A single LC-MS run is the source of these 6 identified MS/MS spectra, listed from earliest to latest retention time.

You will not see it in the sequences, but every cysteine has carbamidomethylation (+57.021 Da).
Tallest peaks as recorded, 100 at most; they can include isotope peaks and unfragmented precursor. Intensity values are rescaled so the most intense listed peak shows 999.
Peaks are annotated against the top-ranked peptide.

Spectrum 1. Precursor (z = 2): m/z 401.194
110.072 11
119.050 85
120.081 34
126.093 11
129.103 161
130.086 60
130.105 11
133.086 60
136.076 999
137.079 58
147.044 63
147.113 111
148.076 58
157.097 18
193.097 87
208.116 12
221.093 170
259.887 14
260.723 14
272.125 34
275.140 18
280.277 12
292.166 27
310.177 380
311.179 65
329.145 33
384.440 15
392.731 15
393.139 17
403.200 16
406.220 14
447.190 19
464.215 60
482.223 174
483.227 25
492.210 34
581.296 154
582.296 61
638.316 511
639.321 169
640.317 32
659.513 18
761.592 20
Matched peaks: 147.113 is y1 +K, 310.177 is y2 +Y, 482.223 is y4 +GD, 581.296 is y5 +V, 638.316 is y6 +G, 221.093 is b2 +YG, 492.210 is b5 +VGD, 129.103 is y1-H2O, 130.086 is y1-NH3, 464.215 is y4-H2O, 193.097 is a2, 292.166 is a3, 157.097 is int GV, 272.125 is int VGD, 329.145 is int GVGD, 136.076 is immonium Y, 130.105 is y1-H2O M+1, 137.079 is immonium Y M+1, 311.179 is y2 M+1, 483.227 is y4 M+1, 582.296 is y5 M+1, 639.321 is y6 M+1
Best match: YGVGDYK
Match confidence: 0.99
Formula: C37H52N8O12; Protein: Glyoxalase domain-containing protein 4 (GLOD4, Q9HC38); Measured neutral mass: 800.373 Da; Residues the ladder does not order: G4-D5

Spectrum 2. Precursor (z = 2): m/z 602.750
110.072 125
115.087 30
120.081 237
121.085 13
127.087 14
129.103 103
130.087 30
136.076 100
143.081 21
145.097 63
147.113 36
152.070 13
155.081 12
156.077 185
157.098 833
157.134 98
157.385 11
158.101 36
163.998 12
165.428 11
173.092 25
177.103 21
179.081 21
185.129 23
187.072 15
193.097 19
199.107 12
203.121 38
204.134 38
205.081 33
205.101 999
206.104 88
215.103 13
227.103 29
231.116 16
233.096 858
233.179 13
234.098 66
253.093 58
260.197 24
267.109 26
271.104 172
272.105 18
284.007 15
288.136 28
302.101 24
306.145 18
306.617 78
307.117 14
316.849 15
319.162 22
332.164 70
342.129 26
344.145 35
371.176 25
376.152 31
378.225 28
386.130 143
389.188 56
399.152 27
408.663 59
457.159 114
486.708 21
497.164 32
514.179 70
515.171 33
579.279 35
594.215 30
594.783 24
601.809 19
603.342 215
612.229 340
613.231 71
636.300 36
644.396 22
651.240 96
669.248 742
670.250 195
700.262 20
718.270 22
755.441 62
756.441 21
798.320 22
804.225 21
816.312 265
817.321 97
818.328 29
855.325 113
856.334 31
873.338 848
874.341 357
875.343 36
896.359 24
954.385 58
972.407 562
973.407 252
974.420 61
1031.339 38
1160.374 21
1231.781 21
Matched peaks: 156.077 is y1 +H, 271.104 is y2 +D, 386.130 is y3 +D, 515.171 is y4 +E, 612.229 is y5 +P, 306.617 is y5^2+, 669.248 is y6 +G, 816.312 is y7 +F, 408.663 is y7^2+, 873.338 is y8 +G, 972.407 is y9 +V, 486.708 is y9^2+, 233.096 is b2 +TM, 332.164 is b3 +V, 389.188 is b4 +G, 253.093 is y2-H2O, 497.164 is y4-H2O, 594.215 is y5-H2O, 651.240 is y6-H2O, 855.325 is y8-H2O, 954.385 is y9-H2O, 371.176 is b4-H2O, 205.101 is a2, 127.087 is int GP-CO, 129.103 is int VG-CO, 155.081 is int GP, 157.098 is int VG, 199.107 is int PE-CO, 203.121 is int MV-CO, 227.103 is int PE, 231.116 is int MV, 288.136 is int MVG, 342.129 is int PED, 399.152 is int GPED, 457.159 is int PEDD, 110.072 is immonium H, 120.081 is immonium F, 121.085 is immonium F M+1, 158.101 is int VG M+1, 206.104 is a2 M+1, 234.098 is b2 M+1, 272.105 is y2 M+1, 307.117 is y5^2+ M+1, 613.231 is y5 M+1, 670.250 is y6 M+1, 817.321 is y7 M+1, 818.328 is y7 M+2, 856.334 is y8-H2O M+1, 874.341 is y8 M+1, 875.343 is y8 M+2, 973.407 is y9 M+1
Best match: TMVGFGPEDDH
Match confidence: 0.99
Formula: C51H73N13O19S; Protein: Glyoxalase domain-containing protein 4 (GLOD4, Q9HC38); Measured neutral mass: 1203.485 Da; Residues the ladder does not order: T1-M2

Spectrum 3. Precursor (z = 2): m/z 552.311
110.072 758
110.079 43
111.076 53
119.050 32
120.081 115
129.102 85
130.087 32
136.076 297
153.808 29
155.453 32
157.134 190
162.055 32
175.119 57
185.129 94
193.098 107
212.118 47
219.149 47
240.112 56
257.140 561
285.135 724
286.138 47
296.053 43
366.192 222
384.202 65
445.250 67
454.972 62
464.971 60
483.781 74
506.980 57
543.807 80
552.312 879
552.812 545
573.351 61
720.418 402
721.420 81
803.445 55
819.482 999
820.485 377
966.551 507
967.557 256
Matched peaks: 175.119 is y1 +R, 445.250 is y4 +VGN, 573.351 is y5 +K, 720.418 is y6 +F, 819.482 is y7 +V, 966.551 is y8 +F, 483.781 is y8^2+, 285.135 is b2 +HF, 384.202 is b3 +V, 366.192 is b3-H2O, 257.140 is a2, 552.312 is parent^2+, 110.072 is immonium H, 120.081 is immonium F, 111.076 is immonium H M+1, 286.138 is b2 M+1, 552.812 is parent^2+ M+1, 721.420 is y6 M+1, 820.485 is y7 M+1, 967.557 is y8 M+1
Best match: HFVFKVGNR
Match confidence: 0.99
Formula: C52H78N16O11; Protein: Glyoxalase domain-containing protein 4 (GLOD4, Q9HC38); Measured neutral mass: 1102.607 Da; Residues the ladder does not order: V6-N8

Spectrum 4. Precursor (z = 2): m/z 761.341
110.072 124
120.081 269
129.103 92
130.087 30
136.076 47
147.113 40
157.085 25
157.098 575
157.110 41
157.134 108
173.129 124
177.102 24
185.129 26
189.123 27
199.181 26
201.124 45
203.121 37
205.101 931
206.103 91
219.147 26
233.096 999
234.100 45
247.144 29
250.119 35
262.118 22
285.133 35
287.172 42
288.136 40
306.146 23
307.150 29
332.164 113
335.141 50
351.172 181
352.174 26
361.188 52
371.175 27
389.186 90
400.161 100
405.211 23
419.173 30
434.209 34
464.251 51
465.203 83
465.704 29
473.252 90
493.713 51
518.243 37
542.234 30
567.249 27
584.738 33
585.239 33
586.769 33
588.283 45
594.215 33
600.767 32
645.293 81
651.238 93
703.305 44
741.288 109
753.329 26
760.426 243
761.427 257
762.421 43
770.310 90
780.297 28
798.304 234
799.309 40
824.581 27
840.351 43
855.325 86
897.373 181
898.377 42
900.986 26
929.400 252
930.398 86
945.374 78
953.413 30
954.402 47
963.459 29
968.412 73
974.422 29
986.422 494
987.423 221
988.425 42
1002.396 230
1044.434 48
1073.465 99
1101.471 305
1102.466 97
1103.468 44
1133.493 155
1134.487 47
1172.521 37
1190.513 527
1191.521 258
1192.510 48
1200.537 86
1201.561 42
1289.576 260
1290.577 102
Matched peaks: 189.123 is y2 +VA, 473.252 is y4 +HF, 588.283 is y5 +D, 703.305 is y6 +D, 929.400 is y8 +PE, 465.203 is y8^2+, 986.422 is y9 +G, 493.713 is y9^2+, 1133.493 is y10 +F, 567.249 is y10^2+, 1190.513 is y11 +G, 1289.576 is y12 +V, 645.293 is y12^2+, 233.096 is b2 +TM, 332.164 is b3 +V, 389.186 is b4 +G, 968.412 is y9-H2O, 371.175 is b4-H2O, 518.243 is b5-H2O, 584.738 is b11-H2O^2+, 205.101 is a2, 361.188 is a4, 129.103 is int VG-CO, 157.098 is int VG, 247.144 is int FV, 262.118 is int GFG, 285.133 is int HF, 288.136 is int MVG, 400.161 is int DHF, 594.215 is int PEDDH, 741.288 is int PEDDHF, 110.072 is immonium H, 120.081 is immonium F, 206.103 is a2 M+1, 234.100 is b2 M+1, 465.704 is y8^2+ M+1, 585.239 is b11-H2O^2+ M+1, 930.398 is y8 M+1, 987.423 is y9 M+1, 988.425 is y9 M+2, 1134.487 is y10 M+1, 1191.521 is y11 M+1, 1290.577 is y12 M+1
Best match: TMVGFGPEDDHFVA
Match confidence: 0.99
Formula: C68H96N16O22S; Protein: Glyoxalase domain-containing protein 4 (GLOD4, Q9HC38); Measured neutral mass: 1520.667 Da; Residues the ladder does not order: T1-M2, P7-E8, H11-F12, V13-A14

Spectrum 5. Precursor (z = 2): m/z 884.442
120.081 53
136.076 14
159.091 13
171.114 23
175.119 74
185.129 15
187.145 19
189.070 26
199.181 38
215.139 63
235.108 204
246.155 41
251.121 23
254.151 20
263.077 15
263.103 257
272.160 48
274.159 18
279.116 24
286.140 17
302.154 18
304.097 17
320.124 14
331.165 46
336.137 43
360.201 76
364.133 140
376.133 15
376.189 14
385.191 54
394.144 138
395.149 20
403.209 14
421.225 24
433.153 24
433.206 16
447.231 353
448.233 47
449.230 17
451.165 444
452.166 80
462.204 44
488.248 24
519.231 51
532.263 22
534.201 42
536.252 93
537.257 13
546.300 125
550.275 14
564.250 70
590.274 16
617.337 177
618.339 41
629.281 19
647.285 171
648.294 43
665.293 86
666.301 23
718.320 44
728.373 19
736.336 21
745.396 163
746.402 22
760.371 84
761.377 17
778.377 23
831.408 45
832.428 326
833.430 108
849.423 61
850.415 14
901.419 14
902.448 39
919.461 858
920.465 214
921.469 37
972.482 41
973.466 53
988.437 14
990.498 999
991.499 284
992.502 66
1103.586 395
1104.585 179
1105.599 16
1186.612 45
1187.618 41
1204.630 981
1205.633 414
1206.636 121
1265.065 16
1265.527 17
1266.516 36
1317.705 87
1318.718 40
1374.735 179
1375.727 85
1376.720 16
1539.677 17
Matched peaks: 175.119 is y1 +R, 246.155 is y2 +A, 360.201 is y3 +N, 447.231 is y4 +S, 546.300 is y5 +V, 617.337 is y6 +A, 745.396 is y7 +Q, 832.428 is y8 +S, 919.461 is y9 +S, 990.498 is y10 +A, 1103.586 is y11 +L, 1204.630 is y12 +T, 1317.705 is y13 +I, 1374.735 is y14 +G, 263.103 is b2 +DF, 394.144 is b3 +M, 451.165 is b4 +G, 564.250 is b5 +I, 665.293 is b6 +T, 778.377 is b7 +L, 849.423 is b8 +A, 728.373 is y7-NH3, 972.482 is y10-H2O, 973.466 is y10-NH3, 1186.612 is y12-H2O, 376.133 is b3-H2O, 433.153 is b4-H2O, 647.285 is b6-H2O, 760.371 is b7-H2O, 831.408 is b8-H2O, 235.108 is a2, 536.252 is a5, 171.114 is int GI, 185.129 is int LA, 187.145 is int IT-CO, 189.070 is int MG, 215.139 is int IT, 251.121 is int FM-CO, 254.151 is int GIT-H2O, 272.160 is int GIT, 279.116 is int FM, 302.154 is int MGI, 336.137 is int FMG, 120.081 is immonium F, 395.149 is b3 M+1, 448.233 is y4 M+1, 452.166 is b4 M+1, 537.257 is a5 M+1, 618.339 is y6 M+1, 648.294 is b6-H2O M+1, 666.301 is b6 M+1, 746.402 is y7 M+1, 761.377 is b7-H2O M+1, 833.430 is y8 M+1, 920.465 is y9 M+1, 921.469 is y9 M+2, 991.499 is y10 M+1, 992.502 is y10 M+2, 1104.585 is y11 M+1, 1187.618 is y12-H2O M+1, 1205.633 is y12 M+1, 1206.636 is y12 M+2, 1318.718 is y13 M+1, 1375.727 is y14 M+1, 1376.720 is y14 M+2
Best match: DFMGITLASSQAVSNAR
Match confidence: 0.99
Formula: C74H122N22O26S; Protein: Glyoxalase domain-containing protein 4 (GLOD4, Q9HC38); Measured neutral mass: 1766.869 Da; Residues the ladder does not order: D1-F2

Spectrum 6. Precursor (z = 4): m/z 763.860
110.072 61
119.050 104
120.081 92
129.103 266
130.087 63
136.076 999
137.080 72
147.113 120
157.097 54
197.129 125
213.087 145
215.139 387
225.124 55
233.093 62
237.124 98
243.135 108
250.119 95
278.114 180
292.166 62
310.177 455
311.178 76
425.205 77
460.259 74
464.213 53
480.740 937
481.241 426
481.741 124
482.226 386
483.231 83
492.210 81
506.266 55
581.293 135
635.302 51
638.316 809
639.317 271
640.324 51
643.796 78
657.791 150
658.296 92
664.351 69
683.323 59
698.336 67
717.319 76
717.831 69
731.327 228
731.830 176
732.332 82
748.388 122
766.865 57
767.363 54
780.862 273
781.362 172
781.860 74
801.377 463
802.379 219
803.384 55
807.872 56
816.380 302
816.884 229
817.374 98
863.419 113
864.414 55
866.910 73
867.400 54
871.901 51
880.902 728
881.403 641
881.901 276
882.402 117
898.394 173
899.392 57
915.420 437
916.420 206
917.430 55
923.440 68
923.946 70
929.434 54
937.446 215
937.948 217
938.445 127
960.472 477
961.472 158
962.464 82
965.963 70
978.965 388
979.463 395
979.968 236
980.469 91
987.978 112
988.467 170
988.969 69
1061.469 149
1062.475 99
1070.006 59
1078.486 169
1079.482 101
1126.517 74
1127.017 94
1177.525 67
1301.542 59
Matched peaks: 147.113 is y1 +K, 310.177 is y2 +Y, 425.205 is y3 +D, 482.226 is y4 +G, 581.293 is y5 +V, 638.316 is y6 +G, 801.377 is y7 +Y, 915.420 is y8 +N, 1078.486 is y9 +Y, 731.830 is y26^4+, 460.259 is b4, 664.351 is b6 +GF, 1177.525 is b11, 657.791 is b12^2+ +H, 731.327 is b13^2+ +F, 780.862 is b14^2+ +V, 816.380 is b15^2+ +A, 880.902 is b16^2+ +E, 937.446 is b17^2+ +L, 1126.517 is b20^2+ +TYN, 129.103 is y1-H2O, 130.087 is y1-NH3, 292.166 is y2-H2O, 464.213 is y4-H2O, 898.394 is y8-NH3, 1061.469 is y9-NH3, 807.872 is b15-NH3^2+, 871.901 is b16-H2O^2+, 978.965 is b18-H2O^2+, 157.097 is int VG, 197.129 is int LT-H2O, 215.139 is int LT, 225.124 is int EL-H2O, 233.093 is int TM, 243.135 is int EL, 250.119 is int YN-CO, 278.114 is int YN, 110.072 is immonium H, 120.081 is immonium F, 136.076 is immonium Y, 137.080 is immonium Y M+1, 311.178 is y2 M+1, 483.231 is y4 M+1, 639.317 is y6 M+1, 640.324 is y6 M+2, 658.296 is b12^2+ M+1, 781.362 is b14^2+ M+1, 781.860 is b14^2+ M+2, 802.379 is y7 M+1, 803.384 is y7 M+2, 816.884 is b15^2+ M+1, 881.403 is b16^2+ M+1, 881.901 is b16^2+ M+2, 882.402 is b16^2+ M+3, 899.392 is y8-NH3 M+1, 916.420 is y8 M+1, 917.430 is y8 M+2, 937.948 is b17^2+ M+1, 938.445 is b17^2+ M+2, 979.463 is b18-H2O^2+ M+1, 979.968 is b18-H2O^2+ M+2, 980.469 is b18-H2O^2+ M+3, 1062.475 is y9-NH3 M+1, 1079.482 is y9 M+1, 1127.017 is b20^2+ M+1
Best match: KTMVGFGPEDDHFVAELTYNYGVGDYK
Match confidence: 0.99
Formula: C139H198N32O44S; Protein: Glyoxalase domain-containing protein 4 (GLOD4, Q9HC38); Measured neutral mass: 3051.411 Da; Residues the ladder does not order: T2-V4, G5-F6, G7-D11

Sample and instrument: Sample: Homo sapiens. MS2 fragmentation method: HCD.